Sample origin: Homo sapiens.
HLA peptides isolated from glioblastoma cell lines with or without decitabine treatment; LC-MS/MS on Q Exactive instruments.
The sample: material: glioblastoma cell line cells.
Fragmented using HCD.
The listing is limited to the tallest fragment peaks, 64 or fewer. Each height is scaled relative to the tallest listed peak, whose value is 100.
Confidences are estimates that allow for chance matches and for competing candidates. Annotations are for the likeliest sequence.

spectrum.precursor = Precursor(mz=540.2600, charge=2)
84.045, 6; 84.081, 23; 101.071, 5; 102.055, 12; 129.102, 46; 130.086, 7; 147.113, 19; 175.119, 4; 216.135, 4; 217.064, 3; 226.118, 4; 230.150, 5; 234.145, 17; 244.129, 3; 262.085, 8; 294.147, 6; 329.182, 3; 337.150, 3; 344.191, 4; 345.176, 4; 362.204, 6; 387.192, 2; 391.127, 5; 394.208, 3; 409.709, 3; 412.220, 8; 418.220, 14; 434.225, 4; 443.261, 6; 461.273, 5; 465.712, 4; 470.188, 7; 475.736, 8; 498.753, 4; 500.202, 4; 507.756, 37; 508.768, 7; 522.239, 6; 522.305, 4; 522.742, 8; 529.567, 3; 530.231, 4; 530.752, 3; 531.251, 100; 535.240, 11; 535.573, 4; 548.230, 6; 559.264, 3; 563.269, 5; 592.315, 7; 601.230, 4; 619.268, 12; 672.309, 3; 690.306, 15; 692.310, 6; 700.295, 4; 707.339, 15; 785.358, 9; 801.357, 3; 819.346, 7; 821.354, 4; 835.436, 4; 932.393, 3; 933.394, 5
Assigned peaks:
y1 +K	147.113
y2 +S	234.145
y3 +Q	362.204
y4 +V	461.273
y5 +M	592.315
y6 +D	707.339
y7 +K	835.436
y7 2+	418.220
y8 2+ +D	475.736
b8	933.394
y1-H2O	129.102
y1-NH3	130.086
y2-H2O	216.135
y3-H2O	344.191
y4-H2O	443.261
y6-NH3	690.306
y7-NH3 2+	409.709
b4-H2O	470.188
b5-H2O	601.230
b6-H2O	700.295
a1	102.055
a3	345.176
parent-H2O 2+	531.251
internal DK	244.129
immonium E-H2O	84.045
immonium K-NH3	84.081
immonium Q	101.071
Rank 1: EDKDMVQSK, probability 0.99
Elemental formula: C43H74N12O18S
Intensity explained: 62%
Order not fixed by the main ion series: none